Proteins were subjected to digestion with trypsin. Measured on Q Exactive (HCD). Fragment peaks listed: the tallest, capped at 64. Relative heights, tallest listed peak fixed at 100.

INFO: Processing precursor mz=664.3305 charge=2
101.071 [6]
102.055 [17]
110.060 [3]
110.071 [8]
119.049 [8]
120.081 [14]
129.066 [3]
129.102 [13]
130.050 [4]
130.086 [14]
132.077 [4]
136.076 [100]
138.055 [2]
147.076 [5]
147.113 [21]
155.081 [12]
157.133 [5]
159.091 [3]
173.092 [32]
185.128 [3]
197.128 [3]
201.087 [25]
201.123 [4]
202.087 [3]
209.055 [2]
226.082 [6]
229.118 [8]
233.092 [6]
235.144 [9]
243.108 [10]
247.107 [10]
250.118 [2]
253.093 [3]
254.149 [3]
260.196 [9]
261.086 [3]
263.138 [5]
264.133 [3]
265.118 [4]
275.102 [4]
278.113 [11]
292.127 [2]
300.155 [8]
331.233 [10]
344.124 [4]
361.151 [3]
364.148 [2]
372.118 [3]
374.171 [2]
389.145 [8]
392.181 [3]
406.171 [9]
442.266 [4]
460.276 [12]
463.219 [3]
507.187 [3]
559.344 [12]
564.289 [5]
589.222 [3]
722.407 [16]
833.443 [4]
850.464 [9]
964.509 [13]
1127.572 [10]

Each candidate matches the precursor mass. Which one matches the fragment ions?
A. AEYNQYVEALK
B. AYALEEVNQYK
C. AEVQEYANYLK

It's A: AEYNQYVEALK.

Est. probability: 0.99
Fragment assignments:
101.07	imm. Q
102.06	imm. E
129.10	y1-H2O
130.09	y1-NH3
136.08	imm. Y
147.11	y1
157.13	int AL-CO
173.09	a2
185.13	int AL
201.09	b2
201.12	int VE-CO
229.12	int VE
235.14	int YV-CO
243.11	int NQ
250.12	int YN-CO
260.20	y2
263.14	int YV
264.13	int QY-CO
278.11	int YN
292.13	int QY
300.16	int VEA
331.23	y3
364.15	b3
374.17	int YVE-H2O
392.18	int YVE
406.17	int YNQ
442.27	y4-H2O
460.28	y4
463.22	int YVEA
559.34	y5
564.29	y9++
589.22	b5-NH3
722.41	y6
833.44	y7-NH3
850.46	y7
964.51	y8
1127.57	y9